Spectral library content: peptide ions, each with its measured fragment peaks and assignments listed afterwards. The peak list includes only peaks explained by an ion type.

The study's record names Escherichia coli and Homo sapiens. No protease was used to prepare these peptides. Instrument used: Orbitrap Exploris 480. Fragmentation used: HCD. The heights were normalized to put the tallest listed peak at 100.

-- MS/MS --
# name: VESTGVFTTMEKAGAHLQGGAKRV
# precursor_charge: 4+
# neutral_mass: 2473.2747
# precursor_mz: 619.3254
m/z | abundance | Ion
110.071 | 15.4 | Imm-H
120.081 | 18.1 | Imm-F
129.102 | 31.1 | internal-GV-CO
157.098 | 2.9 | internal-GV
159.077 | 3.7 | internal-TG
161.092 | 7.2 | internal-ST-CO
171.077 | 6.9 | internal-ST-H2O
189.087 | 9.8 | internal-ST
201.123 | 100.0 | a2
228.098 | 20.7 | internal-STG-H2O
229.119 | 61.6 | b2
240.134 | 4.9 | internal-EK-H2O
246.109 | 14.0 | internal-STG
249.124 | 3.2 | internal-FT
258.144 | 6.1 | internal-EK
299.171 | 4.1 | internal-LQG
316.152 | 5.3 | b3
345.177 | 12.4 | internal-STGV
405.216 | 3.2 | internal-TGVF
414.759 | 4.0 | y8 2+
456.212 | 5.0 | b5-H2O
474.225 | 4.7 | b5
483.284 | 4.3 | y9 2+
547.312 | 6.1 | y11 2+
551.969 | 3.3 | y16 3+
582.833 | 11.0 | y12 2+
585.650 | 6.3 | y17 3+
585.982 | 8.1 | y17 3+ M+1
587.364 | 18.7 | y6
634.673 | 28.6 | y18 3+
646.882 | 13.7 | y13 2+
667.695 | 7.6 | y19 3+
686.704 | 20.8 | y20 3+
702.396 | 3.9 | y14-H2O 2+
711.403 | 16.5 | y14 2+
715.421 | 25.6 | y7
720.386 | 11.4 | y21 3+
749.396 | 30.3 | y22 3+
776.921 | 24.8 | y15 2+
786.413 | 8.4 | b23 3+
792.417 | 6.5 | y23 3+
818.941 | 2.9 | y16-NH3 2+
827.447 | 38.8 | y16 2+
869.463 | 4.7 | y17-NH3 2+
877.972 | 51.1 | y17 2+
942.507 | 6.4 | y18-H2O 2+
942.998 | 10.4 | y18-NH3 2+
951.505 | 82.7 | y18 2+
965.560 | 9.1 | y9
1001.043 | 4.6 | y19 2+
1029.555 | 16.6 | y20 2+
1093.620 | 13.0 | y11
1164.658 | 12.1 | y12
1292.752 | 3.4 | y13
P(correct): 99%

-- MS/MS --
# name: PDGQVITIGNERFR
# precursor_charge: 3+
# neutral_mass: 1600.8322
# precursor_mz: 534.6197
m/z | abundance | Ion
120.081 | 17.2 | Imm-F
143.118 | 3.7 | internal-IG-CO
171.113 | 3.8 | internal-IG
172.073 | 2.5 | internal-GN
175.119 | 7.8 | y1
185.092 | 24.7 | a2
185.165 | 8.9 | internal-VI-CO
186.088 | 8.0 | internal-GQ
187.144 | 4.4 | internal-IT-CO
197.129 | 4.5 | internal-IT-H2O
213.087 | 21.2 | b2
213.159 | 3.2 | internal-VI
215.139 | 4.0 | internal-IT
270.108 | 8.2 | b3
285.156 | 4.8 | internal-GQV
301.115 | 8.1 | internal-DGQ
322.187 | 2.4 | y2
370.171 | 3.6 | a4
380.157 | 4.5 | b4-H2O
389.703 | 2.3 | y6 2+
398.168 | 11.0 | b4
446.245 | 4.4 | y7 2+
478.290 | 4.1 | y3
496.768 | 16.6 | y8 2+
553.310 | 37.4 | y9 2+
602.844 | 37.9 | y10 2+
658.365 | 5.1 | y11-NH3 2+
666.875 | 9.0 | y11 2+
686.380 | 2.3 | y12-H2O 2+
686.873 | 8.8 | y12-NH3 2+
695.385 | 81.3 | y12 2+
744.389 | 13.2 | y13-NH3 2+
752.899 | 100.0 | y13 2+
761.368 | 12.5 | y6-NH3
778.396 | 6.1 | y6
874.454 | 5.8 | y7-NH3
891.478 | 3.5 | y7
975.503 | 12.1 | y8-NH3
992.530 | 6.8 | y8
1088.584 | 4.6 | y9-NH3
1105.614 | 3.5 | y9
P(correct): 99%